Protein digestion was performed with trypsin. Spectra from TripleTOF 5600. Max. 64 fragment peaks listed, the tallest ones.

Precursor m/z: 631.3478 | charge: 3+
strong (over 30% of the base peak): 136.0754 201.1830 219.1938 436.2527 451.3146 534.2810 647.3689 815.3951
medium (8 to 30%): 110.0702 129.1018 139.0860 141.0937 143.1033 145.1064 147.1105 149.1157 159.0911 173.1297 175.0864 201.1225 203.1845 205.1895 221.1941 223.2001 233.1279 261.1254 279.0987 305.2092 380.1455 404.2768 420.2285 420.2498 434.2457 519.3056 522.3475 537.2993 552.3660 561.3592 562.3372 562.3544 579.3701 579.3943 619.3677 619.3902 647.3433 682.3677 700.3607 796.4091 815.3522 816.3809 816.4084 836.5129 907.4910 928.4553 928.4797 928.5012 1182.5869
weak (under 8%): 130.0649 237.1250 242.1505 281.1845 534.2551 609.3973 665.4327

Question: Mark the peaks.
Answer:
136.0754,imm(Y)
305.2092,whole tag
380.1455,int TYD
436.2527,b1
451.3146,y1
537.2993,b2
562.3544,y2-NH3
579.3701,y2
700.3607,b3
815.3951,b4
836.5129,y5
928.4797,b5
1182.5869,b8-H2O

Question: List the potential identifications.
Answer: [iTRAQ8plex]-MTYDIQGSLQK[iTRAQ8plex], 0.99

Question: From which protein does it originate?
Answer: AP-3 complex subunit delta domain-containing protein (AP3D1, A0ABI8AS10), residues 996 to 1006.

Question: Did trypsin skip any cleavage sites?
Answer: There are none.

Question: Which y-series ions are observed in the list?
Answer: y1, y2 and y5.

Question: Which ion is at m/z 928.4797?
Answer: m/z 928.4797 is assigned as b5, that is, the first 5 residues (MTYDI), charge 1+.